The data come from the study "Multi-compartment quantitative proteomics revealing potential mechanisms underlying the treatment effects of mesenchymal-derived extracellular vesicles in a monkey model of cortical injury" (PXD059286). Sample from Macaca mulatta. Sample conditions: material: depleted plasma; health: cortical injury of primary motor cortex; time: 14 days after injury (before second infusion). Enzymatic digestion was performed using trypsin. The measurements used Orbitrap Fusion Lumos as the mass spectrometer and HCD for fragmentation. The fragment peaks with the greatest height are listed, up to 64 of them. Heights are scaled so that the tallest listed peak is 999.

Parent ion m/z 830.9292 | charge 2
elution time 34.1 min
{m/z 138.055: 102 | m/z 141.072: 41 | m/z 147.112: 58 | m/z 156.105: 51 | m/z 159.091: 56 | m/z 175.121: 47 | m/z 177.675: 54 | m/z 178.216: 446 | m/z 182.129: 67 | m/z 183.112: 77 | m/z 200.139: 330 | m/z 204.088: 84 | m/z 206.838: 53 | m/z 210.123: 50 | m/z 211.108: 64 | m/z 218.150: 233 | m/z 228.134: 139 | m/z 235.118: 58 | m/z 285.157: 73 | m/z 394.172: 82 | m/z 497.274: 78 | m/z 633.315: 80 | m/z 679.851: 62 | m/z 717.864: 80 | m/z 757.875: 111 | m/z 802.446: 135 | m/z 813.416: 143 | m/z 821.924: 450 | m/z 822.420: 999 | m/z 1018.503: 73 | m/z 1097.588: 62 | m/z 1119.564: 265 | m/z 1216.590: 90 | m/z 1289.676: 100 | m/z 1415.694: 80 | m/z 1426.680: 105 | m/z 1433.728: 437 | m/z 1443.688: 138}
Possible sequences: {"QVGSGITTDRVEAEAK": 0.99}
Modifications: none; Chemical formula: C68H117N21O27; Monoisotopic mass: 1659.8428 Da; Matched intensity: 69%; Precursor neutral mass: 1659.844 Da; Residues the ladder does not order: Q1-V2, G5-I6, T8-D9, R10-E14
Ions assigned: 822.42 (p-NH3++), 821.92 (p-H2O++), 1433.73 (y(14)), 200.14 (a(2)), 1119.56 (y(10)), 218.15 (y(2)), 228.13 (b(2)), 1443.69 (b(14)), 802.45 (y(7)), 757.88 (b(15)++), 1426.68 (b(14)-NH3), 1289.68 (y(12)), 1415.69 (y(14)-H2O), 285.16 (b(3)), 1018.50 (y(9)), 211.11 (b(2)-NH3), 679.85 (y(13)-H2O++), 147.11 (y(1)), 210.12 (b(2)-H2O)